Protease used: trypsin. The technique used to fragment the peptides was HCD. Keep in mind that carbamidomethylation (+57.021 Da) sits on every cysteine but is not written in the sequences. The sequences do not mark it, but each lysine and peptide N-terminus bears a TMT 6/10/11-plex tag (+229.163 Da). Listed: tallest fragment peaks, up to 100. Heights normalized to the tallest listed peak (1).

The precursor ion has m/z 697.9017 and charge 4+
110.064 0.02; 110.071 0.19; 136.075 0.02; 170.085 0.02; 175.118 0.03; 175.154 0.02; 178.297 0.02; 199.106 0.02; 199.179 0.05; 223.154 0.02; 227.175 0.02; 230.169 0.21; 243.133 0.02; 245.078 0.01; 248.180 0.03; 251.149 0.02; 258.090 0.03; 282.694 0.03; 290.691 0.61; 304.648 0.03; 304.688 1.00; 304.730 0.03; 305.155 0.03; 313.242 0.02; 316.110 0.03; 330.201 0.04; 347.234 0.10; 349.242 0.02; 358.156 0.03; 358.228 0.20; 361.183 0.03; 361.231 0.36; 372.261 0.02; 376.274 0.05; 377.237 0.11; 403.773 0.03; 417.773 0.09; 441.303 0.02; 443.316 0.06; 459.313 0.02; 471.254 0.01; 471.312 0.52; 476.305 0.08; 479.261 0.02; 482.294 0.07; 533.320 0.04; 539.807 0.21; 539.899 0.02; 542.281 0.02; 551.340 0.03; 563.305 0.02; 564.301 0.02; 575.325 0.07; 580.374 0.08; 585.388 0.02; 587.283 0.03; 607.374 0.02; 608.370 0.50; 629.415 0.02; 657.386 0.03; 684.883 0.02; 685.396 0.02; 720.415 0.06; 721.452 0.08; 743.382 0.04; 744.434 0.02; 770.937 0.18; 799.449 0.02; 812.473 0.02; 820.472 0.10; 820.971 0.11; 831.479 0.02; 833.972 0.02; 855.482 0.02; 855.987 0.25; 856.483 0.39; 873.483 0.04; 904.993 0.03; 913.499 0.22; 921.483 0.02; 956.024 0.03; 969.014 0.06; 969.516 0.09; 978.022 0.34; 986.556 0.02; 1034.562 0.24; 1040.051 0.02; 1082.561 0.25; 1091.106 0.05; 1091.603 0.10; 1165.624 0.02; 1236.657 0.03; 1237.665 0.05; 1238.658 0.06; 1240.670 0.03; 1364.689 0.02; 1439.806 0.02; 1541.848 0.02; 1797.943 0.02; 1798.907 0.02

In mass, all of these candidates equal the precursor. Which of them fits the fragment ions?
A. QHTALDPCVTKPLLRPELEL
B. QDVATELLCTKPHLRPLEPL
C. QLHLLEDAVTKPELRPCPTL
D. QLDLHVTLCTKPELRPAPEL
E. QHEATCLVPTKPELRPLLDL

C, peptide QLHLLEDAVTKPELRPCPTL.

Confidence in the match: confident, 99%
Explained peaks: imm(H) 110.071, int PT 199.106, int LL-CO 199.179, int LH-CO 223.154, int LL 227.175, whole tag 230.169, int LE 243.133, int ED 245.078, int LH 251.149, int PC 258.090, b3(2+) 304.688, y3 330.201, b1 358.228, b4(2+) 361.231, b5(2+) 417.773, int TK-H2O 441.303, a2 443.316, int TK 459.313, b2 471.312, b6(2+) 482.294, b7(2+) 539.807, b8(2+) 575.325, a3 580.374, y5 587.283, b3 608.370, int AVTK 629.415, y10(2+) 720.415, b4 721.452, y6 743.382, y11(2+) 770.937, y12(2+) 820.472, y12(2+) iso1 820.971, y13(2+) 855.987, y13(2+) iso1 856.483, y14-NH3(2+) 904.993, y14(2+) 913.499, y15-H2O(2+) 969.014, y15-NH3(2+) 969.516, y15(2+) 978.022, y16(2+) 1034.562, y9 1082.561, y17(2+) 1091.106, y17(2+) iso1 1091.603, y10 1439.806